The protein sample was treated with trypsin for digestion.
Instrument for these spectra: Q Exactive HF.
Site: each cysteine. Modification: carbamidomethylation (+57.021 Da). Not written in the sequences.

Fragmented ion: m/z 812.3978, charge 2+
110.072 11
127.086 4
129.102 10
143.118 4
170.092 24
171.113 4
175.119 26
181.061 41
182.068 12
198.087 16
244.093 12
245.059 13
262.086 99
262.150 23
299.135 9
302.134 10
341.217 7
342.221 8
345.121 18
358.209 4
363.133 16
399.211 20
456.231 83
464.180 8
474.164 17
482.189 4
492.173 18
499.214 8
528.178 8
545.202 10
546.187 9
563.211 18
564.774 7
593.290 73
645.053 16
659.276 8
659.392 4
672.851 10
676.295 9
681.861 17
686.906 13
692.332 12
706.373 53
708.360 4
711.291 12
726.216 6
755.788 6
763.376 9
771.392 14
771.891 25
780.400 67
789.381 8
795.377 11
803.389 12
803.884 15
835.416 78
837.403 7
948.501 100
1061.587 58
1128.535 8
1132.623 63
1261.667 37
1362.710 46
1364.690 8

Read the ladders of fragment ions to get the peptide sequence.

The uncharged mass of the precursor at m/z 812.3978 (2+) is 1622.781 Da.

y series from the C-terminal end, starting value H2O + H+ (19.018):
y1 175.119: +156.101 = R
y2 262.150: +87.031 = S
y3 399.211: +137.061 = H
y4 456.231: +57.020 = G
y5 593.290: +137.059 = H
y6 706.373: +113.083 = L/I
y7 835.416: +129.043 = E
y8 948.501: +113.085 = L/I
y9 1061.587: +113.086 = L/I
y10 1132.623: +71.036 = A
y11 1261.667: +129.044 = E
y12 1362.710: +101.043 = T
Remaining mass between the last y ion and MH+: 261.08 = a mass that would fit C(+57.02) + T, or M(+15.99) + N

b series, N-terminal end first, starting from the mass of a proton (1.007):
b2 262.086: +261.079 = a mass that would fit C(+57.02) + T, or M(+15.99) + N
b3 363.133: +101.047 = T
b4 492.173: +129.040 = E
b5 563.211: +71.038 = A
b6 676.295: +113.084 = L/I
b7 789.381: +113.086 = L/I

From these steps alone: <gap 261.079>TEALLELHGHSR. Any L could be I.

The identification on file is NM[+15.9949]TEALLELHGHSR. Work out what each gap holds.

Gap 261.079 -> NM[+15.9949] (261.078)
Its calculated mass is 1622.783 Da, and the precursor gives 1622.781.

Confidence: high
Fragment assignments: 110.072 -> immonium H | 175.119 -> y1 | 198.087 -> b2-CH4SO | 245.059 -> b2-NH3 | 262.086 -> b2 | 262.150 -> y2 | 299.135 -> b3-CH4SO | 302.134 -> int. TEA | 345.121 -> b3-H2O | 363.133 -> b3 | 399.211 -> y3 | 456.231 -> y4 | 464.180 -> a4 | 474.164 -> b4-H2O | 492.173 -> b4 | 499.214 -> b5-CH4SO | 545.202 -> b5-H2O | 546.187 -> b5-NH3 | 563.211 -> b5 | 593.290 -> y5 | 659.276 -> b6-NH3 | 672.851 -> y12-H2O(2+) | 676.295 -> b6 | 681.861 -> y12(2+) | 706.373 -> y6 | 780.400 -> p-CH4SO(2+) | 789.381 -> b7 | 803.389 -> p-H2O(2+) | 803.884 -> p-NH3(2+) | 835.416 -> y7 | 948.501 -> y8 | 1061.587 -> y9 | 1132.623 -> y10 | 1261.667 -> y11 | 1362.710 -> y12